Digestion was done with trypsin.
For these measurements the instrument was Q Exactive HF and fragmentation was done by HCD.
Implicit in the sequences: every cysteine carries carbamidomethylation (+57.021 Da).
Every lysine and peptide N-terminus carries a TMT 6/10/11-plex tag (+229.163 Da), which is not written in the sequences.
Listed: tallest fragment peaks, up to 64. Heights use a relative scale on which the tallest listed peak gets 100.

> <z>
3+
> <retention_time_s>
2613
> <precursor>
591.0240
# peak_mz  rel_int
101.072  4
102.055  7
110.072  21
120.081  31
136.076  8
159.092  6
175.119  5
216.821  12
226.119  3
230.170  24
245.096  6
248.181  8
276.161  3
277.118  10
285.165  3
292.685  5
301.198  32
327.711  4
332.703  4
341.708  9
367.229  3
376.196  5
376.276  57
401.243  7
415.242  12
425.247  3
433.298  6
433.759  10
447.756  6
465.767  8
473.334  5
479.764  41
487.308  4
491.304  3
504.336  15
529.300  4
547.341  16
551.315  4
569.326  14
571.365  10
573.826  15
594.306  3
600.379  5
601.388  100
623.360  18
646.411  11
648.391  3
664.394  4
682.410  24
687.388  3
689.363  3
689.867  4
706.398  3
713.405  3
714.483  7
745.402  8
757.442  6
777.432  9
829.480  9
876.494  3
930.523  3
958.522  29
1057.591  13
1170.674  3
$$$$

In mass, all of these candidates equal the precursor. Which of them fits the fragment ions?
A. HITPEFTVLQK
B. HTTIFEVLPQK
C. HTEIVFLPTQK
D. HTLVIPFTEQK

The peptide is HTTIFEVLPQK (B). Matched ions (b and y): 3 for A, 16 for B, 3 for C and 3 for D.

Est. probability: 0.99
Fragment ions: 101.072: Q immonium | 102.055: E immonium | 110.072: H immonium | 120.081: F immonium | 226.119: PQ internal | 230.170: cleaved tag | 276.161: b3-H2O 2+ | 277.118: FE internal | 285.165: b3 2+ | 292.685: y3-NH3 2+ | 301.198: y3 2+ | 332.703: b4-H2O 2+ | 341.708: b4 2+ | 367.229: b1 | 376.276: y1 | 415.242: b5 2+ | 479.764: b6 2+ | 487.308: y2-NH3 | 504.336: y2 | 529.300: b7 2+ | 551.315: b3-H2O | 569.326: b3 | 601.388: y3 | 664.394: b4-H2O | 682.410: b4 | 829.480: b5 | 930.523: a6 | 958.522: b6 | 1057.591: b7 | 1170.674: b8